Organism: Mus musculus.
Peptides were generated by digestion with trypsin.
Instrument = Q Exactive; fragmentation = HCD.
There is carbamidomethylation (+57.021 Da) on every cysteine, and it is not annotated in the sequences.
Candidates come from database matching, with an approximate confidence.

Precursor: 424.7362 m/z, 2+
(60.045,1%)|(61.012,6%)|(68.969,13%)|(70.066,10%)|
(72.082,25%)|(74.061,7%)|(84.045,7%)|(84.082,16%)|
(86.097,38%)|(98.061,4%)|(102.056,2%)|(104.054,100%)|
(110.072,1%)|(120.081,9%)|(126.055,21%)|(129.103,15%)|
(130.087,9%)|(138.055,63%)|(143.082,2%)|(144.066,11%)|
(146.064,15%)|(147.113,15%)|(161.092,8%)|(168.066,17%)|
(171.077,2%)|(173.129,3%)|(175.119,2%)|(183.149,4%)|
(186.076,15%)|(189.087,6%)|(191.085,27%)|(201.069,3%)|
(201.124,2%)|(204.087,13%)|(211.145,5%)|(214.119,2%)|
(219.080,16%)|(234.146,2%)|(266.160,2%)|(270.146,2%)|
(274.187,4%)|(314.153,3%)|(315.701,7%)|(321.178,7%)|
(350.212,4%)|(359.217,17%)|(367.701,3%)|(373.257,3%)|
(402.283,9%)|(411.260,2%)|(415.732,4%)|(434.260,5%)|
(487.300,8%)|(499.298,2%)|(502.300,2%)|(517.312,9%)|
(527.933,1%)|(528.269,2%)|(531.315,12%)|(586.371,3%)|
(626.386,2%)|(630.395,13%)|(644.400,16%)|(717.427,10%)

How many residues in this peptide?
Residue count: 7.

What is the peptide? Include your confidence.
MSLDRVK, probability 0.99

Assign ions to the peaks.
S immonium (60.045), V immonium (72.082), K-NH3 immonium (84.082), L/I immonium (86.097), M immonium (104.054), y1-H2O (129.103), y1-NH3 (130.087), y1 (147.113), int. SL-CO (173.129), a2 (191.085), b2-H2O (201.069), int. SL (201.124), b2 (219.080), b3-H2O (314.153), y5++ (315.701), y6-H2O++ (350.212), y6++ (359.217), y3 (402.283), p-H2O++ (415.732), y4-H2O (499.298), y4 (517.312), y5 (630.395), y6 (717.427)

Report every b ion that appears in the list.
b2.

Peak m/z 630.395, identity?
For m/z 630.395, the assignment is y5: the last 5 residues (LDRVK), charge 1+.

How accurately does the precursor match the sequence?
The computed m/z is 424.7366; the error is therefore -0.9 ppm.

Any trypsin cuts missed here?
The number of missed sites is 1: after R5.